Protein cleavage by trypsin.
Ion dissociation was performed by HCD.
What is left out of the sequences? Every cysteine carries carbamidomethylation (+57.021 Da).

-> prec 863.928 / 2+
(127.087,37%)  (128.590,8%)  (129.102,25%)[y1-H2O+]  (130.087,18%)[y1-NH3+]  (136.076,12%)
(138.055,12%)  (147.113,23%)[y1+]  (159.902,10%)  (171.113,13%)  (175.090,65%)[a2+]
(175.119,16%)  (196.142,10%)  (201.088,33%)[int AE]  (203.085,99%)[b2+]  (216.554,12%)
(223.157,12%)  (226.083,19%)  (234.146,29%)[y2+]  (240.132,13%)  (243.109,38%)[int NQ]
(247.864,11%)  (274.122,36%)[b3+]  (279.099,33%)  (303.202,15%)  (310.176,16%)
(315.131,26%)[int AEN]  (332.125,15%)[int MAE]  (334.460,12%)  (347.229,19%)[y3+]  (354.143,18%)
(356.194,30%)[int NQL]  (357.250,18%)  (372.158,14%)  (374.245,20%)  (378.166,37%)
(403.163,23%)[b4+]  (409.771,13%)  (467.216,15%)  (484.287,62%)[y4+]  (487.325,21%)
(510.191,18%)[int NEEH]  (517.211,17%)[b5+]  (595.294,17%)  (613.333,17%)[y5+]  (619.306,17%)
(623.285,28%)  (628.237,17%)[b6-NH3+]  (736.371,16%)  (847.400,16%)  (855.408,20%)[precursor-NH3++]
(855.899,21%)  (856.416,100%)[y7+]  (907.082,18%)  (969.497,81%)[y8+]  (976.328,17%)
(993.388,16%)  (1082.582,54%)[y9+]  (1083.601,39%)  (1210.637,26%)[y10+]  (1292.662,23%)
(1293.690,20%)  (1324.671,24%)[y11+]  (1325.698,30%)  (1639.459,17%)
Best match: AMAENQLINEEHISK - confident
Modifications: none; Chemical formula: C72H119N21O26S; Calculated monoisotopic mass: 1725.8356 Da; Intensity explained: 56%; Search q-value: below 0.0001; Order not shown by the fragments: A1-M2, N9-E10